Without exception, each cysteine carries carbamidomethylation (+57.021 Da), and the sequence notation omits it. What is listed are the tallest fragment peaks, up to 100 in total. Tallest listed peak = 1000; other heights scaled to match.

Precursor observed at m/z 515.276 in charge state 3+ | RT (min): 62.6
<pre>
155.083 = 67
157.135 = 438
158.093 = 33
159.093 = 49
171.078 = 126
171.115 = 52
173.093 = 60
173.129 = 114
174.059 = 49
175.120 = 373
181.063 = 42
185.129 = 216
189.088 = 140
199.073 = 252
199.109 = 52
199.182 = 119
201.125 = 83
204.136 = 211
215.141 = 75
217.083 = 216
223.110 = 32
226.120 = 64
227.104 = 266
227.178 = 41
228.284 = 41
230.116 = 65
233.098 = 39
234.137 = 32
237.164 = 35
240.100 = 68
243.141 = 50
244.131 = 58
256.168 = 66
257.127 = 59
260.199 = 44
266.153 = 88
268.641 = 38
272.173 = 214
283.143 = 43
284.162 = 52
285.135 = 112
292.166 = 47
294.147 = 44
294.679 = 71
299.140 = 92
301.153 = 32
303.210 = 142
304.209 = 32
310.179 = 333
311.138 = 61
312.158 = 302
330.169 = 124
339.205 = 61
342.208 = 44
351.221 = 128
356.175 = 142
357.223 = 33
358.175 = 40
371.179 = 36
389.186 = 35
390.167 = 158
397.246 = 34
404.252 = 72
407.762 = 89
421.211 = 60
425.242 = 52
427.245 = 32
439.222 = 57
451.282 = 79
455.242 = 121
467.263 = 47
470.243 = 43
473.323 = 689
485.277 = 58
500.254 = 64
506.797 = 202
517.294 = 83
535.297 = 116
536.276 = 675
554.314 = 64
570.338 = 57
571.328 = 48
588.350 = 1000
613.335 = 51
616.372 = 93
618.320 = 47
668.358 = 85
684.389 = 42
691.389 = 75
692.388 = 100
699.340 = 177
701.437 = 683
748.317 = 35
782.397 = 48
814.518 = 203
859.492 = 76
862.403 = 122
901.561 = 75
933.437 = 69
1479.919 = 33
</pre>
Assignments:
- 204.136: y2
- 303.210: y3
- 404.252: y4
- 535.297: y5
- 691.389: y7
- 285.135: b2
- 356.175: b3
- 455.242: b4
- 554.314: b5
- 668.358: b6
- 782.397: b7
- 427.245: a4
Interpretation: FHAVVNNAGVMTVGK (secure, 99%)
Modifications: none; Formula: C68H110N20O19S; Calculated monoisotopic mass: 1542.7977 Da; Intensity explained: 10%; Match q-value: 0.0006; Protein match: Short-chain dehydrogenase/reductase (BmSDR1, D4Q9I1); Taxon: Bombyx mori; Residues whose order the peaks leave open: F1-H2, G9-V10, G14-K15
Likely co-fragmented peptide: ALATQQAYYPEYK/3 at m/z 515.93, with b2 185.129, b3 256.168, y2 310.179, y3 439.222, b5 485.277, y4 536.276, b6 613.335, y5 699.340, y6 862.403, y7 933.437

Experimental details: In terms of species, the sample is from Bombyx mori. Recorded for this sample: material: whole animal; time: egg, freshly laid (white); stage: egg. Digestion of the proteins employed trypsin. These are HCD spectra acquired on Orbitrap Exploris 480.